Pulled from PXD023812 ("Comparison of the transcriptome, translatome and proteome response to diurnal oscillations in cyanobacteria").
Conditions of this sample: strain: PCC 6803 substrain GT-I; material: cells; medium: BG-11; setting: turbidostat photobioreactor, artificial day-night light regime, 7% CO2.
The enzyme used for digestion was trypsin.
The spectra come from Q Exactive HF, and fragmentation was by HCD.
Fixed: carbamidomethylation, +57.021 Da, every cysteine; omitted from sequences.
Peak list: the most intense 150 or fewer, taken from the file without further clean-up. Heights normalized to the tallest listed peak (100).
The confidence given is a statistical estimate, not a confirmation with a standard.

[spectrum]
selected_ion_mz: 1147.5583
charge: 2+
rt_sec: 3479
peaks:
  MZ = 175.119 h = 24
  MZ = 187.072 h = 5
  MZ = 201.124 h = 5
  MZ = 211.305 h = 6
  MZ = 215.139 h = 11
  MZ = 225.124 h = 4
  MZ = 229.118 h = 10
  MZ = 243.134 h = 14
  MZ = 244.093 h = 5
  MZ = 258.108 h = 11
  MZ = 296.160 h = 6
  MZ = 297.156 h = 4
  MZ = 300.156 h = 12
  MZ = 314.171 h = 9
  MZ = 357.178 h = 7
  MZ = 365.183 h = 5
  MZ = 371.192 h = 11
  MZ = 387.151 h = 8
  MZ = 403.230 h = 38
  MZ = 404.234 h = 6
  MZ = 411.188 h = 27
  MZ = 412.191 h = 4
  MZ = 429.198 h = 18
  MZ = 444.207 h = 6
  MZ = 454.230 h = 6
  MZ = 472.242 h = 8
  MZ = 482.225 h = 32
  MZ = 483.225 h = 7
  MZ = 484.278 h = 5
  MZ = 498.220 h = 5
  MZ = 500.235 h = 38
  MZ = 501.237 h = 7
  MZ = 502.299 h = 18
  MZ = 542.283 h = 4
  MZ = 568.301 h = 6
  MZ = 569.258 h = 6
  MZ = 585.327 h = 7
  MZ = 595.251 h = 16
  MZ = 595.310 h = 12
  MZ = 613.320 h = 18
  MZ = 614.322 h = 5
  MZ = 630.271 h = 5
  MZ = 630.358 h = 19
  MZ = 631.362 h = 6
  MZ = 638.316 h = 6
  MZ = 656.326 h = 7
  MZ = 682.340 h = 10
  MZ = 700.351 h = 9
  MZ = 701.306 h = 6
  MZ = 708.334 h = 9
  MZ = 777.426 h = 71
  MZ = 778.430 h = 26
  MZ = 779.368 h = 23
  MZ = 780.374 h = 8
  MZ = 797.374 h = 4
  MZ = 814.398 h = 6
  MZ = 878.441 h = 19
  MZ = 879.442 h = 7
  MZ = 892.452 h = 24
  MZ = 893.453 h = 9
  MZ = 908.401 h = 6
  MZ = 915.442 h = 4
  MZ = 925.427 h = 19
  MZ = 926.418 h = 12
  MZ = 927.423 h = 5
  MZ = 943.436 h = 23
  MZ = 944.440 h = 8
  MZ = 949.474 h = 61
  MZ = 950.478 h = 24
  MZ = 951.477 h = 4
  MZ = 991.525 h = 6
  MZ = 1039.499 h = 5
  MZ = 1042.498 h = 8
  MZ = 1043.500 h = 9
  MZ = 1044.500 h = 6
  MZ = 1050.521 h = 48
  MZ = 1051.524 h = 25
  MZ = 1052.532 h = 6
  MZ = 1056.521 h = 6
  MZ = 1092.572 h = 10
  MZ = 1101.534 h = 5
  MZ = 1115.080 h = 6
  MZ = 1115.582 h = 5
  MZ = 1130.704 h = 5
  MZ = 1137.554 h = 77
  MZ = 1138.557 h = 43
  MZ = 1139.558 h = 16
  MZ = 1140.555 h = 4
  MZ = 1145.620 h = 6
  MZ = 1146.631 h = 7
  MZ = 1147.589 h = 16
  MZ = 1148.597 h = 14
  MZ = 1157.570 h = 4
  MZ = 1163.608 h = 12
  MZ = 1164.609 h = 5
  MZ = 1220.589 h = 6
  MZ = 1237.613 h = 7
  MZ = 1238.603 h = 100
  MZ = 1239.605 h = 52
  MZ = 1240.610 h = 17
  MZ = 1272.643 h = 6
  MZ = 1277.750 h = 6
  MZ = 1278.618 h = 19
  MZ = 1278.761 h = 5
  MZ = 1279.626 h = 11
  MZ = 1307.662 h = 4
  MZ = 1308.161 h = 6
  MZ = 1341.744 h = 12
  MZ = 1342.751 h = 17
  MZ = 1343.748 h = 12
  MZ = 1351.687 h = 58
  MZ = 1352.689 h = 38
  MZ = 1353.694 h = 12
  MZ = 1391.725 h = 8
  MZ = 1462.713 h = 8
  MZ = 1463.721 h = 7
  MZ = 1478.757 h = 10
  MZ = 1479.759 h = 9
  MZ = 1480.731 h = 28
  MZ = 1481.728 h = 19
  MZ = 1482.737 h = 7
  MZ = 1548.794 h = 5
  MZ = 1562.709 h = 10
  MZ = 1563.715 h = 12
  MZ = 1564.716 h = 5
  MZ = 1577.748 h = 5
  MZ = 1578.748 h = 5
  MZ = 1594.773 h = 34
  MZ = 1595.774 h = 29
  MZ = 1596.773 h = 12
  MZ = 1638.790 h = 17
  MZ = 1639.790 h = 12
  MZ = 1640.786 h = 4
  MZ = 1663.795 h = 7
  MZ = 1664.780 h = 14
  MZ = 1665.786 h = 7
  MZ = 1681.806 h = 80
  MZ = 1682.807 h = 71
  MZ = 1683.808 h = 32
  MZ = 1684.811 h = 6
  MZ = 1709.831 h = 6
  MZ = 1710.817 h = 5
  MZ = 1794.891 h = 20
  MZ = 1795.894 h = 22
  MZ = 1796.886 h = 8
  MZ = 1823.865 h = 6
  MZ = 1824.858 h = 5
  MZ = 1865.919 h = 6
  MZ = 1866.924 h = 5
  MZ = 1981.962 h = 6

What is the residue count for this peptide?
A total of 21 residues.

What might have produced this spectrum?
ELADALSNELTSTGN(deam)FQVVER [almost certain, 99%]

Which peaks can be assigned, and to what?
175.12 -> y1 | 403.23 -> y3 | 502.30 -> y4 | 630.36 -> y5 | 777.43 -> y6 | 892.45 -> y7 | 949.47 -> y8 | 1050.52 -> y9 | 1137.55 -> y10 | 1238.60 -> y11 | 1351.69 -> y12 | 1480.73 -> y13 | 1594.77 -> y14 | 1681.81 -> y15 | 1794.89 -> y16 | 1865.92 -> y17 | 243.13 -> b2 | 314.17 -> b3 | 429.20 -> b4 | 500.24 -> b5 | 613.32 -> b6 | 700.35 -> b7 | 814.40 -> b8 | 943.44 -> b9 | 1056.52 -> b10 | 1157.57 -> b11 | 1664.78 -> b16 | 1220.59 -> y11-H2O | 1462.71 -> y13-H2O | 1577.75 -> y14-NH3 | 1663.80 -> y15-H2O | 225.12 -> b2-H2O | 296.16 -> b3-H2O | 411.19 -> b4-H2O | 482.23 -> b5-H2O | 595.31 -> b6-H2O | 682.34 -> b7-H2O | 797.37 -> b8-NH3 | 925.43 -> b9-H2O | 926.42 -> b9-NH3 | 1039.50 -> b10-NH3 | 215.14 -> a2 | 472.24 -> a5 | 585.33 -> a6 | 915.44 -> a9 | 187.07 -> internal-AD | 201.12 -> internal-LS | 229.12 -> internal-VE | 244.09 -> internal-NE | 258.11 -> internal-ADA | 300.16 -> internal-LAD | 357.18 -> internal-NEL | 371.19 -> internal-LADA | 444.21 -> internal-LSNE | 404.23 -> y3 13C | 412.19 -> b4-H2O 13C | 483.23 -> b5-H2O 13C | 501.24 -> b5 13C | 614.32 -> b6 13C | 631.36 -> y5 13C | 778.43 -> y6 13C | 893.45 -> y7 13C | 927.42 -> b9-NH3 13C | 944.44 -> b9 13C | 950.48 -> y8 13C | 951.48 -> y8 13C2 | 1051.52 -> y9 13C | 1052.53 -> y9 13C2 | 1138.56 -> y10 13C | 1139.56 -> y10 13C2 | 1140.56 -> y10 13C3 | 1239.61 -> y11 13C | 1240.61 -> y11 13C2 | 1352.69 -> y12 13C | 1353.69 -> y12 13C2 | 1463.72 -> y13-H2O 13C | 1481.73 -> y13 13C | 1482.74 -> y13 13C2 | 1578.75 -> y14-NH3 13C | 1595.77 -> y14 13C | 1596.77 -> y14 13C2 | 1665.79 -> b16 13C | 1682.81 -> y15 13C | 1683.81 -> y15 13C2 | 1684.81 -> y15 13C3 | 1795.89 -> y16 13C | 1796.89 -> y16 13C2 | 1866.92 -> y17 13C

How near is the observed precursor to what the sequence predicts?
The deviation from the calculated m/z of 1147.5610 is -2.3 ppm.